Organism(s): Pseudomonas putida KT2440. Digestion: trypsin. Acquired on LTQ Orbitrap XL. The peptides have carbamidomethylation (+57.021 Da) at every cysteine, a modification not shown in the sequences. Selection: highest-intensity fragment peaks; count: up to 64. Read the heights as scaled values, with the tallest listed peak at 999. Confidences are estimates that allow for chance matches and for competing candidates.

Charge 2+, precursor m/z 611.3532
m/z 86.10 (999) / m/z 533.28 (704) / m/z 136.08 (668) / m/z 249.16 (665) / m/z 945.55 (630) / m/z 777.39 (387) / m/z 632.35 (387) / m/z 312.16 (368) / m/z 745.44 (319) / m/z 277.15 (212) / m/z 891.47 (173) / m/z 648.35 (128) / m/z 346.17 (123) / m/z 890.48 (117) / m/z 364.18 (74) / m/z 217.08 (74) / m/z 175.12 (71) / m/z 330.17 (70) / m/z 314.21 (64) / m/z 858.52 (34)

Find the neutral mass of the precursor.
1220.692 Da, calculated as (m/z − 1.00728) × 2.

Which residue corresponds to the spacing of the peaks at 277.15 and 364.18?
The step is 87.03; serine (S) has residue mass 87.03 and matches it.

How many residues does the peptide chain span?
10 residues in total.

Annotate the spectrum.
86.10 imm. L/I
136.08 imm. Y
175.12 y1
249.16 a2
277.15 b2
314.21 LSL internal
346.17 b3-H2O
364.18 b3
533.28 y4
632.35 y5
745.44 y6
858.52 y7
945.55 y8

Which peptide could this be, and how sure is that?
YLSLLVPFNR [99%]
Probably mixed in: DTLIEAMIASR, 2+, precursor 610.32. Ions: b2 217.08, b3 330.17, y6 648.35, y7 777.39, y8 890.48